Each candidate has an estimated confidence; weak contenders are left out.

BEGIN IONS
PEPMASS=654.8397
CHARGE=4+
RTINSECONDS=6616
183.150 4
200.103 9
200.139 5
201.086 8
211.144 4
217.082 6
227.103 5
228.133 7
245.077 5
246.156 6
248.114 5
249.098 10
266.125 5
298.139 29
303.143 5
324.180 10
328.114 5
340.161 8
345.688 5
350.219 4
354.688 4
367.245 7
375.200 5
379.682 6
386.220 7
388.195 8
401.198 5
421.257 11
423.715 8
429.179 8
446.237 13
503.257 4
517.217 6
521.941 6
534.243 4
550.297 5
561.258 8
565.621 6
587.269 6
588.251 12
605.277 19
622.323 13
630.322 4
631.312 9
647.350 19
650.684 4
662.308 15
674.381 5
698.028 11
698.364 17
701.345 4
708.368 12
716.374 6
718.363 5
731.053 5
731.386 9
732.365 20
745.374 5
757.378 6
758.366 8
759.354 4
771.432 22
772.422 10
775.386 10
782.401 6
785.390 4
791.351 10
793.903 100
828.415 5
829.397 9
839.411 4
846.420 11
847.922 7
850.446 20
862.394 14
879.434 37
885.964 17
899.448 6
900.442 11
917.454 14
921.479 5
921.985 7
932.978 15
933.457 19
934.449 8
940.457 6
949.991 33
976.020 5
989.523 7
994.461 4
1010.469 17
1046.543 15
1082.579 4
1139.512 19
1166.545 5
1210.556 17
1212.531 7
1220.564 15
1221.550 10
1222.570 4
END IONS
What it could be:
1. QHPGNALGAALPLRPEDMTPEFVR: high, 99%
Mods: none
Calculated monoisotopic mass: 2615.3278 Da
Intensity explained: 53%
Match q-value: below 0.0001
From protein: Phosphomethylpyrimidine synthase (thiC, Q1LS28)
Residues: 179-202
Protein's organism: Cupriavidus metallidurans
Order taken from the database: Q1-H2, P3-N5, L13-R14, P15-E16, M18-T19, F22-R24
Ion assignments:
793.903 y13++
879.434 y7
949.991 y17++
850.446 y14++
605.277 b6
647.350 y5
885.964 y15++
1220.564 y10
917.454 b10
708.368 internal PLRPED
588.251 b6-NH3
900.442 b10-NH3
846.420 b9
421.257 y3
249.098 b2-NH3
324.180 y5++
775.386 b8
829.397 b9-NH3
200.103 internal GAA
340.161 internal PGNA
758.366 b8-NH3
388.195 b8++
423.715 b9++
921.985 y16++ M+1
367.245 internal PLR
587.269 b6-H2O
517.217 b5-NH3
899.448 b10-H2O
217.082 internal ED-CO
379.682 b8-NH3++
757.378 b8-H2O
245.077 internal ED
718.363 b7
921.479 y16++
266.125 b2
227.103 internal PE
550.297 y4
745.374 y12++
248.114 b2-H2O
828.415 b9-H2O
303.143 b6++
534.243 b5
183.150 internal LP-CO
785.390 y13-NH3++
211.144 internal LP
701.345 b7-NH3
630.322 y5-NH3
994.461 y8
Likely also present: TFRPSEQLDRPHVMLGLNVFAAETDAEAR [z=5] - y2 246.156, y3 375.200, y4 446.237, y6 662.308, y7 791.351, y8 862.394

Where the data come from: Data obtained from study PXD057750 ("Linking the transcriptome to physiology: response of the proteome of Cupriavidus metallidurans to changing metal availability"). The biological source of the sample is Cupriavidus metallidurans CH34. Conditions of this sample: medium: Tris-buffered mineral salt medium with sodium gluconate. Peptides were produced with trypsin as the protease. Mass spectrometer: Orbitrap Exploris 480. Fragmentation method: HCD.